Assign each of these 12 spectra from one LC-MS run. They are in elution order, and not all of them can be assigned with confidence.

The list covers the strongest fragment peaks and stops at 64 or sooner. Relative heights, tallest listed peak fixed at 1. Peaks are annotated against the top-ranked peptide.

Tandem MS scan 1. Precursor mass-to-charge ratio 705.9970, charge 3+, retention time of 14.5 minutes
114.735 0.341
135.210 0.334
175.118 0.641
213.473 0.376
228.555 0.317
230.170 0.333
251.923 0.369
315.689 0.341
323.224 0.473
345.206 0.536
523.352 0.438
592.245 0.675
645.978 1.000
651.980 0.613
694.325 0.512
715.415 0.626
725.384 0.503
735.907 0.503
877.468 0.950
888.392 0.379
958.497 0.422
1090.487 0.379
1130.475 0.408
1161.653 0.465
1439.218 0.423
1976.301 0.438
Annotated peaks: -
Candidate peptides: no peptide assigned

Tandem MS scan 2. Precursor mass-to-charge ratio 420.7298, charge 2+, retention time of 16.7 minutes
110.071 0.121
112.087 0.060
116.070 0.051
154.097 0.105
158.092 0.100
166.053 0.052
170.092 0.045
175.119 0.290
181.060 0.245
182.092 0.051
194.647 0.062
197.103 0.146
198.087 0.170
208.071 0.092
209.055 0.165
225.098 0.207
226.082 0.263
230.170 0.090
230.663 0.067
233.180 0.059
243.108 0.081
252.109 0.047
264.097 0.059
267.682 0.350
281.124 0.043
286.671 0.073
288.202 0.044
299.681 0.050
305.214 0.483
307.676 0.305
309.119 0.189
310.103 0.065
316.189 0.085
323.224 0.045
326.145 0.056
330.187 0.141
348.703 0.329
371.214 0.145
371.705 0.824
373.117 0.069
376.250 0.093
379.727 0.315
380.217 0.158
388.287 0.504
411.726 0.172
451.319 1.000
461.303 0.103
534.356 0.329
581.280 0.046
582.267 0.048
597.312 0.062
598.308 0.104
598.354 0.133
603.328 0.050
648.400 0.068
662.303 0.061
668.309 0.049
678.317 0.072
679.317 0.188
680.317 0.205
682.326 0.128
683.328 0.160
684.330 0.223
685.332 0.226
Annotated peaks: -
Candidate peptides: not identified

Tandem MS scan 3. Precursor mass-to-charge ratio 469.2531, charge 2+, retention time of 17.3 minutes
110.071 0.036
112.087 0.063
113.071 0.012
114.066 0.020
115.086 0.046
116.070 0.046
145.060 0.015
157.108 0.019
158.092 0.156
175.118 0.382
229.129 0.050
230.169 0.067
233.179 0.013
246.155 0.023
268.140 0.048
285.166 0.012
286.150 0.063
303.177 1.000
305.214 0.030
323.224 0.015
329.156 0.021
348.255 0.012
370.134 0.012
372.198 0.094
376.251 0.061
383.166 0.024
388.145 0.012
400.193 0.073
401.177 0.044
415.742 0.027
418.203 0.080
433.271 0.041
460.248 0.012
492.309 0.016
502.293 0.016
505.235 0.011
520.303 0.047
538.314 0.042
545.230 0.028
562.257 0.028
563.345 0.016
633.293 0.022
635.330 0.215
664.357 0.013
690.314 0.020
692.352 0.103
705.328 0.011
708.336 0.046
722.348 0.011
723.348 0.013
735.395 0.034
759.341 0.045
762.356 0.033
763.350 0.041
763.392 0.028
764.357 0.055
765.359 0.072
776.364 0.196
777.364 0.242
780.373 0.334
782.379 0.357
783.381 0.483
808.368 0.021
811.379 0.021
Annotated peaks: y(1)+ +R = 175.12 | y(2)+ +A = 246.16 | y(3)+ +G = 303.18 | y(4)+ +D = 418.20 | y(5)+ +S = 505.24 | y(6)+ +G = 562.26 | b(1)+ +(+304.21)-A = 376.25 | b(2)+ +G = 433.27 | b(3)+ +S = 520.30 | b(4)+ +D = 635.33 | b(5)+ +G = 692.35 | b(6)+ +A = 763.39 | y(1)-H2O+ = 157.11 | y(1)-NH3+ = 158.09 | y(2)-NH3+ = 229.13 | y(3)-H2O+ = 285.17 | y(3)-NH3+ = 286.15 | y(4)-H2O+ = 400.19 | y(4)-NH3+ = 401.18 | y(6)-NH3+ = 545.23 | b(3)-H2O+ = 502.29 | a(1)+ = 348.26 | a(3)+ = 492.31 | a(5)+ = 664.36 | a(6)+ = 735.40 | precursor-H2O++ = 460.25 | internal GS = 145.06 | R-NH3 immonium = 112.09 | whole tag = 305.21
Candidate peptides:
1) (+304.21)-AGSDGAR (fairly confident)
Molecular formula: C31[13C]7H65N11[15N]2O14; Calculated monoisotopic mass: 936.4949 Da; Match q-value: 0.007; Protein's organism: Homo sapiens

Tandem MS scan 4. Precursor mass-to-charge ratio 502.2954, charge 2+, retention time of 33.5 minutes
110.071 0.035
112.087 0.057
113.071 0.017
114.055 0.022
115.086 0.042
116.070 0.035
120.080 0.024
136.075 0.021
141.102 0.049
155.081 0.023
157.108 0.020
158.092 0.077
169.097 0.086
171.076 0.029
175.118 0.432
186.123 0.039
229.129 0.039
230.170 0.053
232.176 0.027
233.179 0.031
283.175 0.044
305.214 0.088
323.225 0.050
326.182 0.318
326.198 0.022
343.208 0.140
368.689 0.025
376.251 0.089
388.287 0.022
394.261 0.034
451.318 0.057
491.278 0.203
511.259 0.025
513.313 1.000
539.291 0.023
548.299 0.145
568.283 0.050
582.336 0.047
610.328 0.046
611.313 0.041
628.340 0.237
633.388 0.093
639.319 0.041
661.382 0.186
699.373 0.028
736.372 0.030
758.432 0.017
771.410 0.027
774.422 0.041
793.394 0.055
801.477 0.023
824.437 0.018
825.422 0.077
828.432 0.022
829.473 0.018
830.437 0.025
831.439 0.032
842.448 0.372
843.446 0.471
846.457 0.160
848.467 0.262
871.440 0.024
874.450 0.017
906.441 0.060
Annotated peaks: -
Candidate peptides: no peptide assigned

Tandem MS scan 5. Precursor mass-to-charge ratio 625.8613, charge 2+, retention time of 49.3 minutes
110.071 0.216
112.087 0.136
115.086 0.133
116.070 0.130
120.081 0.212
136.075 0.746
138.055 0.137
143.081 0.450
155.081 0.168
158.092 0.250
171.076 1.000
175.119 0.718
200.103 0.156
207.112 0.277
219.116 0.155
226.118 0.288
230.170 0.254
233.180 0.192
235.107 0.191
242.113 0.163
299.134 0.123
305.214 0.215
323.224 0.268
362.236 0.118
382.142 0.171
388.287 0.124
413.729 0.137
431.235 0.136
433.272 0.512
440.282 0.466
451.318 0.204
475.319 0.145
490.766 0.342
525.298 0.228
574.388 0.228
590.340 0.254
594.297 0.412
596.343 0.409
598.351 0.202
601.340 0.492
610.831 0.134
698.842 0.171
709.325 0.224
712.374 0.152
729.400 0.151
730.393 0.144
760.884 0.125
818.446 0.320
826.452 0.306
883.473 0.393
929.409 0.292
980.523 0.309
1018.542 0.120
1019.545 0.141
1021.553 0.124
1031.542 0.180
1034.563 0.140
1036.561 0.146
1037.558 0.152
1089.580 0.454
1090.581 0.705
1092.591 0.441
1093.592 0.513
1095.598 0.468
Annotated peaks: -
Candidate peptides: no reliable match

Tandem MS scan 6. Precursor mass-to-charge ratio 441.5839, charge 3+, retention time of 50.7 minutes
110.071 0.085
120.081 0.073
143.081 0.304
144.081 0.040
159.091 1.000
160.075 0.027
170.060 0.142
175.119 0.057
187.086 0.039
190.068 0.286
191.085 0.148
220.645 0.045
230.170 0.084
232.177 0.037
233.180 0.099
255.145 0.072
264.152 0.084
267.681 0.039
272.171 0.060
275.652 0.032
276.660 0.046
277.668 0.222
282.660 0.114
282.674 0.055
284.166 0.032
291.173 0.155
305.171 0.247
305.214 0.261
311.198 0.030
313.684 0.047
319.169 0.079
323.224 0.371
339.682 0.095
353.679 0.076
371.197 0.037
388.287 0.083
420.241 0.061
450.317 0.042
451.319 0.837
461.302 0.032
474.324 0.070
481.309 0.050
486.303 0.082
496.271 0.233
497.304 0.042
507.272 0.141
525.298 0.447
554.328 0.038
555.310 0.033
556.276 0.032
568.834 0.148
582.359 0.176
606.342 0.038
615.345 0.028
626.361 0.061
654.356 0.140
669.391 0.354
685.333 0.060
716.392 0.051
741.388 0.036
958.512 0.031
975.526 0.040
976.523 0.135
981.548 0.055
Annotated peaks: -
Candidate peptides: unassigned

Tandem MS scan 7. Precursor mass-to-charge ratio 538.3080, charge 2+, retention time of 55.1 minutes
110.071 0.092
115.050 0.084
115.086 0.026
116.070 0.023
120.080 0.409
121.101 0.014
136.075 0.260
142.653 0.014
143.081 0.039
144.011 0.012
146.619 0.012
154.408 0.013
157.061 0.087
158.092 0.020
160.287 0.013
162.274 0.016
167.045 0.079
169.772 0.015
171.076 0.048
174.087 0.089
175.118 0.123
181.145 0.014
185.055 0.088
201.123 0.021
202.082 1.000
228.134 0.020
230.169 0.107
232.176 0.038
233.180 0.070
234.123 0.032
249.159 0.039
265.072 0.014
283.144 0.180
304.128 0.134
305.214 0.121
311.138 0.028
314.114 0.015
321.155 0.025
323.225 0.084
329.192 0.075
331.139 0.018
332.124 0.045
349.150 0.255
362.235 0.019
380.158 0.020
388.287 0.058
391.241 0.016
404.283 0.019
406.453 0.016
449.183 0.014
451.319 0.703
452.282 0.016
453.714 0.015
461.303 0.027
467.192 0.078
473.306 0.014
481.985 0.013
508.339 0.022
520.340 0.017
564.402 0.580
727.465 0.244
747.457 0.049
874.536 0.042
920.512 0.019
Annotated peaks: -
Candidate peptides: no reliable match

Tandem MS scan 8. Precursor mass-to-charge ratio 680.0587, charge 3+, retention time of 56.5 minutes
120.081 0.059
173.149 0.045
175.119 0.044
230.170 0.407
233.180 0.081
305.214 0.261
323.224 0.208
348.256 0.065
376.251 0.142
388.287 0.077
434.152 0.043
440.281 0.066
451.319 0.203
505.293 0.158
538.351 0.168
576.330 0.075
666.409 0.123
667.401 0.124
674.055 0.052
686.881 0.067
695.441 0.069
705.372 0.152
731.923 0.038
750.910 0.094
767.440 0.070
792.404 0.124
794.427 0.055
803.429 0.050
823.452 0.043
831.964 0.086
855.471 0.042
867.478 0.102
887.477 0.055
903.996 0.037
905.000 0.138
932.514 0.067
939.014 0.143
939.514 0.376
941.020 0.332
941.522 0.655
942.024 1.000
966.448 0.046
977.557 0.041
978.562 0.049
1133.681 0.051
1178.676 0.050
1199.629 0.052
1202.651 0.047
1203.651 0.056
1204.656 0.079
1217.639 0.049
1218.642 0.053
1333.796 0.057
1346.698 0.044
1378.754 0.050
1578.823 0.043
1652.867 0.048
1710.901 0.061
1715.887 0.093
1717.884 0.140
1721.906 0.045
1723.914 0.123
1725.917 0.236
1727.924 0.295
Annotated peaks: -
Candidate peptides: no confident match

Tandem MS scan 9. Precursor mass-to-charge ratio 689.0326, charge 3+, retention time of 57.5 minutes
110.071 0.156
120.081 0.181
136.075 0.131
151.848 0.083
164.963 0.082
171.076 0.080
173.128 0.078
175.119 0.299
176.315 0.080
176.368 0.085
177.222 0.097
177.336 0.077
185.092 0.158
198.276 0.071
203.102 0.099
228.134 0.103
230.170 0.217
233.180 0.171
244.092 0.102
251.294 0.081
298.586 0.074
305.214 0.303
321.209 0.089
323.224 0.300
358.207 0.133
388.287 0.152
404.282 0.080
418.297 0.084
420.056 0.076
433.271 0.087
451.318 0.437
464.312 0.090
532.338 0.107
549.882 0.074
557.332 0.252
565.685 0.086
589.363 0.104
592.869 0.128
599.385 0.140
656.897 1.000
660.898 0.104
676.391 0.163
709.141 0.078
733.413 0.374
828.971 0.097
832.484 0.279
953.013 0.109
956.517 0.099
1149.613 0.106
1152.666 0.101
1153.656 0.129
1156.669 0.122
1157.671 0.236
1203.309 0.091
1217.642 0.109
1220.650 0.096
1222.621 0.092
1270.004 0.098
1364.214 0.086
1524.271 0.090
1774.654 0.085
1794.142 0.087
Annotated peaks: -
Candidate peptides: no reliable match

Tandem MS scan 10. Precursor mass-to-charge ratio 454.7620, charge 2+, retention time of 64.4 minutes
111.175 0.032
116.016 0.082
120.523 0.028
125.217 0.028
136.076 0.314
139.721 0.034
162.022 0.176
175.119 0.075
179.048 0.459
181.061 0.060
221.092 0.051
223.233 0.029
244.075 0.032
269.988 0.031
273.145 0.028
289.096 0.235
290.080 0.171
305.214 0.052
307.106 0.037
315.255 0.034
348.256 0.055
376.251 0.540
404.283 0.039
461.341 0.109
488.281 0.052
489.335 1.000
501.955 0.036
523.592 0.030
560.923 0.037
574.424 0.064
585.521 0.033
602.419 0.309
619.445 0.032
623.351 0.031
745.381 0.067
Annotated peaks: -
Candidate peptides: none found

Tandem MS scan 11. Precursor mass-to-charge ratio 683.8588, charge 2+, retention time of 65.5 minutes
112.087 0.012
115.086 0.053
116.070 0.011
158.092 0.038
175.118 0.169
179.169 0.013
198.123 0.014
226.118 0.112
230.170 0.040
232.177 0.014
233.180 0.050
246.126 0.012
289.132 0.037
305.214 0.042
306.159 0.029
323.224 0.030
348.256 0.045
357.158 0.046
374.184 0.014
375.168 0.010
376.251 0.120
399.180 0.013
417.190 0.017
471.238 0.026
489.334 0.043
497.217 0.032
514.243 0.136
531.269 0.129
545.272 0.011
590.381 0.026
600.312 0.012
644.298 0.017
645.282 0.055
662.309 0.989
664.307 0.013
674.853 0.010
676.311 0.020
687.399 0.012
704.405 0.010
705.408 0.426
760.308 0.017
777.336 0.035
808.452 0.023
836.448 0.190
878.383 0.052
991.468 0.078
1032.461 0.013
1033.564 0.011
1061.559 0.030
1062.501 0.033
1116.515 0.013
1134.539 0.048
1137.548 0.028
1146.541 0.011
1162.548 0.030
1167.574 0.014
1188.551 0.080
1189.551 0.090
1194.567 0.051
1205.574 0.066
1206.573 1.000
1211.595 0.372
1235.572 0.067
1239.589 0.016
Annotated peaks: y(1)+ +R = 175.12 | y(2)+ +M = 306.16 | y(4)+ +PQ = 531.27 | y(5)+ +M = 662.31 | y(6)+ +D = 777.34 | y(7)+ +T = 878.38 | y(8)+ +L = 991.47 | b(1)+ +(+304.21)-A = 376.25 | b(2)+ +L = 489.33 | b(3)+ +T = 590.38 | b(4)+ +D = 705.41 | b(5)+ +M = 836.45 | b(7)+ +PQ = 1061.56 | y(1)-NH3+ = 158.09 | y(2)-NH3+ = 289.13 | y(3)-NH3+ = 417.19 | y(4)-NH3+ = 514.24 | y(5)-NH3+ = 645.28 | y(6)-NH3+ = 760.31 | b(4)-H2O+ = 687.40 | a(1)+ = 348.26 | a(5)+ = 808.45 | a(7)+ = 1033.56 | precursor-H2O++ = 674.85 | internal PQ-CO = 198.12 | internal PQ = 226.12 | internal MPQ = 357.16 | R-NH3 immonium = 112.09 | whole tag = 305.21
Candidate peptides:
1) (+304.21)-ALTDMPQMR (confident)
Molecular formula: C51[13C]7H100N14[15N]2O17S2; Calculated monoisotopic mass: 1365.7069 Da; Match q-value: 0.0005; Protein's organism: Homo sapiens

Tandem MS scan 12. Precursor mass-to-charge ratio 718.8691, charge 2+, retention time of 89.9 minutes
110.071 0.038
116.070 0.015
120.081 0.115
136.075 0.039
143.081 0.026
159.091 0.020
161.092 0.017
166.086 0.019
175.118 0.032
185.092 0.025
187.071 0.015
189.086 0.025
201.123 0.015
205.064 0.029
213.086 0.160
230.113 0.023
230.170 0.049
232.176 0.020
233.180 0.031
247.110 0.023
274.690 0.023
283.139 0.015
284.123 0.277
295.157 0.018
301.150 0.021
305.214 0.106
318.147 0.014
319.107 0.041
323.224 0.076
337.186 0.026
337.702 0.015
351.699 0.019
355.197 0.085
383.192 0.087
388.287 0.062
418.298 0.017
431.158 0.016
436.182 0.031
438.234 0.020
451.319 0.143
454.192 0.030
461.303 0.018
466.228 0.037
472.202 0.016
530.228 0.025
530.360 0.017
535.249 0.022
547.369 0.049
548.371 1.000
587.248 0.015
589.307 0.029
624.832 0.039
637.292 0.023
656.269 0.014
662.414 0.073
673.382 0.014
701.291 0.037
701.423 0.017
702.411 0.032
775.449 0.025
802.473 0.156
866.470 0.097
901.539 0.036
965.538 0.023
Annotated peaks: -
Candidate peptides: not identified

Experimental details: The sample originates from Homo sapiens. Proteins were digested with trypsin. Note that the data were acquired on Orbitrap Exploris 480 with HCD fragmentation.